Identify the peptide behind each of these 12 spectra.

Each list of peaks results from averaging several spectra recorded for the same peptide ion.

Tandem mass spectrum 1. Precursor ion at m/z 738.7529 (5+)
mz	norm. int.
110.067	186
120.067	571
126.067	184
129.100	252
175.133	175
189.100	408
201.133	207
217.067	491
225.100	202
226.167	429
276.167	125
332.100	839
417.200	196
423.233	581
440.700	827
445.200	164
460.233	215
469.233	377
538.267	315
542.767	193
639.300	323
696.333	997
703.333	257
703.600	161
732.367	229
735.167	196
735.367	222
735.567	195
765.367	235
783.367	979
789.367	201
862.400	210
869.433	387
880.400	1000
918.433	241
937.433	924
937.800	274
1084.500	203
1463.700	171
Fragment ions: 225.100 = int. HS; 276.167 = y2; 332.100 = b3; 417.200 = a4; 423.233 = y3; 440.700 = y8^2; 445.200 = b4; 460.233 = y9-18^2; 469.233 = y9^2; 538.267 = y4; 542.767 = y10^2; 639.300 = y5; 696.333 = y6; 735.167 = precursor-18^5; 735.367 = precursor-17^5; 735.567 = precursor-17^5+i; 765.367 = y7-18; 783.367 = y7; 789.367 = b8; 862.400 = y8-18; 869.433 = b25^3; 880.400 = y8; 918.433 = b26^3; 937.433 = y9; 1084.500 = y10
Possible peptides:
1) SEDLSTGVPKPPAASILHSHSYSDEFGPSGTDFTR [good]
PTMs: none; Backbone bonds with an ion: 12 of 34; Protein's organism: Rattus norvegicus

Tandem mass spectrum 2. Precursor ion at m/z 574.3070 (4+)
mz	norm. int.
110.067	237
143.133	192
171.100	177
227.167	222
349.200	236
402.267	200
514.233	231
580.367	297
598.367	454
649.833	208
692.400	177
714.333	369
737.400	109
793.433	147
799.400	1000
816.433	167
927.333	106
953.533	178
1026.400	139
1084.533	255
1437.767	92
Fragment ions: 227.167 = b2; 402.267 = y4; 580.367 = b6-18; 598.367 = b6; 649.833 = y12^2; 714.333 = y13^2; 737.400 = b8-17; 799.400 = y15^2; 816.433 = y8; 953.533 = y9; 1084.533 = y10
Possible peptides:
1) ILAVNSVGLEDVMHEDAVAALK [good]
PTMs: none; Backbone bonds with an ion: 9 of 21; Protein's organism: Rattus norvegicus

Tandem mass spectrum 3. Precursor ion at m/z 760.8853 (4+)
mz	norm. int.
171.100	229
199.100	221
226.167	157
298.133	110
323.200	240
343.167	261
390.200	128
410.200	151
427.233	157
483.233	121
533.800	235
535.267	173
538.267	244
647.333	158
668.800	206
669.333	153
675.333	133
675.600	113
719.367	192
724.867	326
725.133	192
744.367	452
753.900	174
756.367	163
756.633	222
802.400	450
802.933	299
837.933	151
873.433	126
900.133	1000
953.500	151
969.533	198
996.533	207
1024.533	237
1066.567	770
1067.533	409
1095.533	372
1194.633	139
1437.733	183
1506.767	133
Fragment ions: 343.167 = b4; 390.200 = y3; 410.200 = int. PPSQ; 533.800 = y9^2; 535.267 = y14^3; 538.267 = int. PPSQQ; 647.333 = y5; 675.333 = b15-17^2; 719.367 = b16^2; 724.867 = y28^4; 744.367 = y6; 753.900 = y13^2; 756.367 = precursor-18^4; 756.633 = precursor-17^4; 802.400 = y14^2; 837.933 = y15^2; 873.433 = y16^2; 900.133 = y26^3; 969.533 = y8; 1066.567 = y9; 1194.633 = y10; 1437.733 = b16; 1506.767 = y13
Possible peptides:
1) GSPTPSGTRPTAGQAAPPSQQPPKPQEQSR [good]
PTMs: none; Backbone bonds with an ion: 12 of 29; Protein's organism: Rattus norvegicus

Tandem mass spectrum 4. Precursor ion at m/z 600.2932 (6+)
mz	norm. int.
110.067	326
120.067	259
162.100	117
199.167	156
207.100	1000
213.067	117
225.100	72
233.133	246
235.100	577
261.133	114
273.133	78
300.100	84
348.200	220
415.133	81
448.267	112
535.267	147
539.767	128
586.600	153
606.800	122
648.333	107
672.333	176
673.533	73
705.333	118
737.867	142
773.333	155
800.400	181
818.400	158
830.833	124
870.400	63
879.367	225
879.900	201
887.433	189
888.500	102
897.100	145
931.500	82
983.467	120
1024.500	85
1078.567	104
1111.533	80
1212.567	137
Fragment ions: 225.100 = int. SH; 235.100 = b2; 348.200 = b3; 448.267 = y4; 535.267 = y5; 586.600 = y16^3; 606.800 = y11^2; 648.333 = int. PHYHL; 672.333 = y6; 773.333 = y14^2; 800.400 = y7; 830.833 = y15^2; 870.400 = y8-17; 879.367 = y16^2; 887.433 = y8; 983.467 = y26^3; 1024.500 = y9; 1111.533 = y10; 1212.567 = y11
Possible peptides:
1) SFLLSTPYPHYHLGLLPDSDMTSHSQHSTATR [good]
PTMs: none; Backbone bonds with an ion: 14 of 31; Protein's organism: Rattus norvegicus

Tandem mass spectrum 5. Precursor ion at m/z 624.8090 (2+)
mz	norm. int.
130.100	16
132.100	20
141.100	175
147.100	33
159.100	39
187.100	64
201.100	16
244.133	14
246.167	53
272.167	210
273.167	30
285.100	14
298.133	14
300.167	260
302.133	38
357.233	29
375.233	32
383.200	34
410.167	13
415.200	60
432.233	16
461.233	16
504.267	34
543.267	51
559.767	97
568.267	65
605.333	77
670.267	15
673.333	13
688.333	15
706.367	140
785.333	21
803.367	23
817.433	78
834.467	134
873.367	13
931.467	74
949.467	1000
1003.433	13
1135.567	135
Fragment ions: 272.167 = a2; 273.167 = a2+i; 300.167 = b2; 375.233 = y3; 415.200 = b3; 504.267 = y4; 543.267 = b4; 559.767 = y9-17^2; 568.267 = y9^2; 605.333 = y5; 688.333 = y6-18; 706.367 = y6; 931.467 = y8-18; 949.467 = y8; 1003.433 = b8; 1135.567 = y9
Possible peptides:
1) LWDQTTEEVK [firm]
PTMs: none; Backbone bonds with an ion: 8 of 9

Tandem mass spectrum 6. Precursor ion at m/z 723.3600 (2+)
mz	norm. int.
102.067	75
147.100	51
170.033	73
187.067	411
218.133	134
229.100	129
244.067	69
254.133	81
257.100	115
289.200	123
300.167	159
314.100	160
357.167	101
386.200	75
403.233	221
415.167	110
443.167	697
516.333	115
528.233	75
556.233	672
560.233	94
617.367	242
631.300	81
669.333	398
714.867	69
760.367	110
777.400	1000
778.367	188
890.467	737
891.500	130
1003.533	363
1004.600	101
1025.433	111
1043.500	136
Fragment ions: 229.100 = a2; 257.100 = b2; 289.200 = y3; 386.200 = y4-17; 403.233 = y4; 415.167 = a4; 443.167 = b4; 516.333 = y5; 556.233 = b5; 617.367 = y6; 669.333 = b6; 714.867 = precursor-17^2; 760.367 = y7-17; 777.400 = y7; 890.467 = y8; 1003.533 = y9; 1043.500 = b9
Possible peptides:
1) C[+39.9949]LGELIC[+57.0215]TLNAAK [firm]
PTMs: cyclised carbamidomethylation on C1 and carbamidomethylation on C7; Backbone bonds with an ion: 8 of 12; Protein's organism: Rattus norvegicus

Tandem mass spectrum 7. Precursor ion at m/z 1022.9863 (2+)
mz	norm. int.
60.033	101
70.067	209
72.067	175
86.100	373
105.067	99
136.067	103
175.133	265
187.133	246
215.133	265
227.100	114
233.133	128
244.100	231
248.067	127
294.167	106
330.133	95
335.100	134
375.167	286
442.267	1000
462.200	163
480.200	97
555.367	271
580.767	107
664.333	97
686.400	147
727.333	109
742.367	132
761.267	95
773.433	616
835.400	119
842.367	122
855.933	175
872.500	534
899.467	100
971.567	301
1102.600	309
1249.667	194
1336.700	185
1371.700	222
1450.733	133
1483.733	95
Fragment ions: 70.067 = imm(P); 248.067 = b2; 335.100 = b3; 375.167 = int. PYN; 442.267 = y4; 462.200 = int. SPYN; 555.367 = y5; 686.400 = y6; 773.433 = y7; 855.933 = y15^2; 872.500 = y8; 899.467 = y16^2; 971.567 = y9; 1102.600 = y10; 1249.667 = y11; 1336.700 = y12; 1450.733 = y13
Possible peptides:
1) SC[+57.0215]SPYNSFMVVSMLPAVR [firm]
PTMs: carbamidomethylation on C2; Backbone bonds with an ion: 12 of 17; Protein's organism: Rattus norvegicus

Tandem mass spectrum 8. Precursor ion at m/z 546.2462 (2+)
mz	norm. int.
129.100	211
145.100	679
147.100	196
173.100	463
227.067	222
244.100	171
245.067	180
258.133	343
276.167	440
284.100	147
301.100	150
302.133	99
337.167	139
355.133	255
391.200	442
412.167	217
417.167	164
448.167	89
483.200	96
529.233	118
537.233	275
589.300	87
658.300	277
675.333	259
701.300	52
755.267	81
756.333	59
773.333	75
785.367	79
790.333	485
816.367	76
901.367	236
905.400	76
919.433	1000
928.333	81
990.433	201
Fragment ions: 129.100 = y1-18; 145.100 = a2; 302.133 = b3; 417.167 = b4; 537.233 = precursor-18^2; 658.300 = y6-17; 675.333 = y6; 701.300 = b7; 773.333 = y7-17; 790.333 = y7; 816.367 = b8; 901.367 = y8-18; 919.433 = y8; 928.333 = b9-17; 990.433 = y9
Possible peptides:
1) TAEDQGVDEK [firm]
PTMs: none; Backbone bonds with an ion: 6 of 9; Protein's organism: Rattus norvegicus

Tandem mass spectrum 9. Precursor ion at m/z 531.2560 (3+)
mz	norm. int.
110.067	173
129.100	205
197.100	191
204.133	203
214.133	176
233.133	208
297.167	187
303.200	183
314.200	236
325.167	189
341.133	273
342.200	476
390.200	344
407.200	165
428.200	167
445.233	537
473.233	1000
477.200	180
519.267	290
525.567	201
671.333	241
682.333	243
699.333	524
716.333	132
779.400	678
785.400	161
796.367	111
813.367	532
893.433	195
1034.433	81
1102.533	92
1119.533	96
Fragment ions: 129.100 = y1-18; 197.100 = b2-17; 204.133 = y2; 214.133 = b2; 303.200 = y3; 314.200 = a3; 325.167 = b3-17; 342.200 = b3; 390.200 = y7^2; 407.200 = b7^2; 445.233 = a4; 473.233 = b4; 477.200 = int. PYSE; 519.267 = y5; 525.567 = precursor-17^3; 671.333 = a6; 682.333 = y6; 699.333 = b6; 779.400 = y7; 796.367 = b7-17; 813.367 = b7; 893.433 = y8; 1102.533 = y10-17; 1119.533 = y10
Possible peptides:
1) RGQMPENPYSEVGK [firm]
PTMs: none; Backbone bonds with an ion: 9 of 13; Protein's organism: Rattus norvegicus

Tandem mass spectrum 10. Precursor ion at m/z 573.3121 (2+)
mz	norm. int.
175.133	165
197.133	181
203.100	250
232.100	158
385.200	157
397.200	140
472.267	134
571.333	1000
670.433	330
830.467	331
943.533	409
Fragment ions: 472.267 = y8^2; 670.433 = y6; 830.467 = y7; 943.533 = y8
Possible peptides:
1) AMLC[+57.0215]VPVISR [good]
PTMs: carbamidomethylation on C4; Backbone bonds with an ion: 3 of 9; Protein's organism: Rattus norvegicus

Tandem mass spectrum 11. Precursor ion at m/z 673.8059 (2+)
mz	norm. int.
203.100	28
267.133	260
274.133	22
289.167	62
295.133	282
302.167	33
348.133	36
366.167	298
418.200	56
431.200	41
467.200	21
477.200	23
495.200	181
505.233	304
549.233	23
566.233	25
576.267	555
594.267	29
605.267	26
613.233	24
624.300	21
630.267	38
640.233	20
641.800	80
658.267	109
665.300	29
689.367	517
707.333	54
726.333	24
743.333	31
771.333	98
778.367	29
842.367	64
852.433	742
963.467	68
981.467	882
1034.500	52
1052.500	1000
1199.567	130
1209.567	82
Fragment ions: 289.167 = y2; 348.133 = b3-18; 418.200 = y3; 467.200 = a4; 495.200 = b4; 505.233 = y4; 576.267 = y5; 630.267 = a5; 640.233 = b5-18; 641.800 = precursor-64^2; 658.267 = b5; 665.300 = precursor-17^2; 689.367 = y6; 707.333 = b6-64; 743.333 = a6; 771.333 = b6; 778.367 = b7-64; 842.367 = b7; 852.433 = y7; 963.467 = y8-18; 981.467 = y8; 1034.500 = y9-18; 1052.500 = y9; 1199.567 = y10
Possible peptides:
1) M[+15.9949]FAEYLASENR [firm]
PTMs: oxidation on M1; Backbone bonds with an ion: 9 of 10

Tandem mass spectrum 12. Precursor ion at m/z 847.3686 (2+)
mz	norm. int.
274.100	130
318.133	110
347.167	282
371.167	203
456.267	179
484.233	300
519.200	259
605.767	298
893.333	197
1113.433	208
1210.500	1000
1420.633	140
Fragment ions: 274.100 = b3; 347.167 = y3; 371.167 = b4; 484.233 = b5; 519.200 = y5; 605.767 = y12^2; 893.333 = y9; 1113.433 = y11; 1210.500 = y12; 1420.633 = y14
Possible peptides:
1) SADPLPGYATSDGDGDR [good]
PTMs: none; Backbone bonds with an ion: 7 of 16; Protein's organism: Rattus norvegicus

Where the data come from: Sample source (organism): Rattus norvegicus. Acquired with CID fragmentation.